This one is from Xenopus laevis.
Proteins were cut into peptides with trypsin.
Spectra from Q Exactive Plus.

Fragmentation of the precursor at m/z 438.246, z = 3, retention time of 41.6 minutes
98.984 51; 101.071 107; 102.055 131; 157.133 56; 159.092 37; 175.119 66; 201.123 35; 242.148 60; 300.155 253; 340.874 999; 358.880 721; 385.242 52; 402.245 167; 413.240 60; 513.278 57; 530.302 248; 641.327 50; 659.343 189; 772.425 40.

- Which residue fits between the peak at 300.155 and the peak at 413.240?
  Measured gap 113.085 versus residue mass 113.084: a match to leucine or isoleucine (L/I).

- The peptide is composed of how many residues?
  It has 11 residues.

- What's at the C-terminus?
  Residue: arginine (R).

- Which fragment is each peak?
  y1+ +R 175.119, y3+ +LN 402.245, y4+ +Q 530.302, y5+ +E 659.343, y6+ +I 772.425, b3+ +LAD 300.155, b4+ +L 413.240, y4-NH3+ 513.278, y5-H2O+ 641.327, a2+ 157.133, a4+ 385.242, immonium Q 101.071, immonium E 102.055

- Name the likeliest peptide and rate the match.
  LADLQIEQLNR
Confidence: 99%